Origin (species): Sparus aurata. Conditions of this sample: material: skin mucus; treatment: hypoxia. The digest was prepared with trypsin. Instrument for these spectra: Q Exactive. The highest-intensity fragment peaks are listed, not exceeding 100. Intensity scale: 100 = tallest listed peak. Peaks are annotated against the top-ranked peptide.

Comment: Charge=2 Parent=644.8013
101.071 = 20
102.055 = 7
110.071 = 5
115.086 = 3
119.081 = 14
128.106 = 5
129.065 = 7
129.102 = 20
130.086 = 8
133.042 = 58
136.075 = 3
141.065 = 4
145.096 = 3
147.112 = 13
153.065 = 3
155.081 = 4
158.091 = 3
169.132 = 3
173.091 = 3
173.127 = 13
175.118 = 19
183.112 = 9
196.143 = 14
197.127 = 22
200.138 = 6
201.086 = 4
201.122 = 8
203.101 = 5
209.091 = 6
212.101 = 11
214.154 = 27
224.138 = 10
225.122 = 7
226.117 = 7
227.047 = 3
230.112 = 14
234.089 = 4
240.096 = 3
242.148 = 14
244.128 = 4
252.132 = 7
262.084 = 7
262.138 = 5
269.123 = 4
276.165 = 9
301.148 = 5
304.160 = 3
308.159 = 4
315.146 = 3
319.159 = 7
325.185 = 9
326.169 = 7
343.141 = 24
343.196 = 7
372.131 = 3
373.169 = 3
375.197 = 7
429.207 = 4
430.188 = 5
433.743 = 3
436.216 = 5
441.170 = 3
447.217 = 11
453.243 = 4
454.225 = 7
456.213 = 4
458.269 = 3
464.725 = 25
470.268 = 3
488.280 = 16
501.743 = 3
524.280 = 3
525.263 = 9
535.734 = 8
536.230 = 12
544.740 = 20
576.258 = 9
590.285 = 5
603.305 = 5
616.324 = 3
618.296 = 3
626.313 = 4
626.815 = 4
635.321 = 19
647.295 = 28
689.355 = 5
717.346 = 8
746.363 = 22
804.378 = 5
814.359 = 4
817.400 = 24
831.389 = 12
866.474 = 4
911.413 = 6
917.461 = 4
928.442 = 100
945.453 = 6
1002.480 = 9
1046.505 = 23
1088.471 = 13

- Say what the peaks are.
  175.12: y1 +R, 304.16: y2 +E, 375.20: y3 +A, 488.28: y4 +L, 603.31: y5 +D, 717.35: y6 +N, 831.39: y7 +N, 928.44: y8 +P, 464.73: y8²⁺, 1088.47: y9 +C(cam), 544.74: y9²⁺, 201.12: b2 +VT, 158.09: y1-NH3, 470.27: y4-H2O, 814.36: y7-NH3, 911.41: y8-NH3, 456.21: y8-NH3²⁺, 535.73: y9-H2O²⁺, 536.23: y9-NH3²⁺, 183.11: b2-H2O, 343.14: b3-H2O, 173.13: a2, 372.13: internal C(cam)PN, 441.17: internal PNND, 102.06: Imm-E, 133.04: Imm-C(cam)

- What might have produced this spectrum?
  VTC(cam)PNNDLAER - 99%
Probably mixed in: QLTQAVAEQGDK [z=2] - 147.11: y1, 242.15: b2, 262.14: y2, 319.16: y3, 343.20: b3, 447.22: y4, 576.26: y5, 647.30: y6, 746.36: y7, 817.40: y8, 945.45: y9, 1046.51: y10